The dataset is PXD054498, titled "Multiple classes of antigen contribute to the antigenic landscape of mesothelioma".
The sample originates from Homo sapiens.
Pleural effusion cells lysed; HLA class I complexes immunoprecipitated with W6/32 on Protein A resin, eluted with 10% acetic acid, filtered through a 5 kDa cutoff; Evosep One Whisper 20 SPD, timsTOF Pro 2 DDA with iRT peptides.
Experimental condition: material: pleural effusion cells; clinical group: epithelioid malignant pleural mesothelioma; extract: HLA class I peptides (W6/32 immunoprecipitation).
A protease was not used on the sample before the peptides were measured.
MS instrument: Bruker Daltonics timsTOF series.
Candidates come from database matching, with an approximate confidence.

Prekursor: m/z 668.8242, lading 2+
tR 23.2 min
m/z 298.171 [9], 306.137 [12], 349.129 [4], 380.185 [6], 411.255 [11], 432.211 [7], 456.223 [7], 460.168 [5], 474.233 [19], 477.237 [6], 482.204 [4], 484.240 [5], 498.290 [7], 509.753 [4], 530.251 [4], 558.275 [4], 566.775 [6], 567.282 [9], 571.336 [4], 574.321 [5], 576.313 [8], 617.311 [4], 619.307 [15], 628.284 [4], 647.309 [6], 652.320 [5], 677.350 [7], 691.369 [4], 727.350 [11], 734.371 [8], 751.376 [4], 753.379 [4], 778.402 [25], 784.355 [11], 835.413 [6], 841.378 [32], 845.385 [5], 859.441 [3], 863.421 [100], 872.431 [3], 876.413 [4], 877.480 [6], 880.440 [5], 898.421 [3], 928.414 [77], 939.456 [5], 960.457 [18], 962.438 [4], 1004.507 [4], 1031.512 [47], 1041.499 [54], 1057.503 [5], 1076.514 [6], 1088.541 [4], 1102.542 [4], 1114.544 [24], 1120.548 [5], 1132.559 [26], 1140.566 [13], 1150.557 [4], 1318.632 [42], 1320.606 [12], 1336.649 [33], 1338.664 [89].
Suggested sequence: LEHPVTGEPATW (confident, 99%)
Modifications: none
Calculated monoisotopic mass: 1335.6459 Da
Precursor error: -9.0 ppm
Intensity explained: 37%
Precursor neutral mass: 1335.634 Da
Residues the ladder does not order: L1-H3
Fragment annotation:
m/z 298.171 [9] [internal PVT], 306.137 [12] [y2], 349.129 [4] [n/a], 380.185 [6] [b3], 411.255 [11] [n/a], 432.211 [7] [b8++], 456.223 [7] [y4-H2O], 460.168 [5] [n/a], 474.233 [19] [y4], 477.237 [6] [b4], 482.204 [4] [n/a], 484.240 [5] [n/a], 498.290 [7] [n/a], 509.753 [4] [n/a], 530.251 [4] [n/a], 558.275 [4] [b5-H2O], 566.775 [6] [b11++], 567.282 [9] [n/a], 571.336 [4] [n/a], 574.321 [5] [n/a], 576.313 [8] [b5], 617.311 [4] [n/a], 619.307 [15] [n/a], 628.284 [4] [n/a], 647.309 [6] [n/a], 652.320 [5] [n/a], 677.350 [7] [b6], 691.369 [4] [n/a], 727.350 [11] [n/a], 734.371 [8] [b7], 751.376 [4] [n/a], 753.379 [4] [n/a], 778.402 [25] [n/a], 784.355 [11] [n/a], 835.413 [6] [a8], 841.378 [32] [n/a], 845.385 [5] [b8-H2O], 859.441 [3] [n/a], 863.421 [100] [b8], 872.431 [3] [n/a], 876.413 [4] [n/a], 877.480 [6] [n/a], 880.440 [5] [n/a], 898.421 [3] [n/a], 928.414 [77] [n/a], 939.456 [5] [y9-H2O], 960.457 [18] [b9], 962.438 [4] [n/a], 1004.507 [4] [n/a], 1031.512 [47] [b10], 1041.499 [54] [n/a], 1057.503 [5] [n/a], 1076.514 [6] [y10-H2O], 1088.541 [4] [n/a], 1102.542 [4] [n/a], 1114.544 [24] [b11-H2O], 1120.548 [5] [n/a], 1132.559 [26] [b11], 1140.566 [13] [n/a], 1150.557 [4] [n/a], 1318.632 [42] [n/a], 1320.606 [12] [n/a], 1336.649 [33] [n/a], 1338.664 [89] [n/a].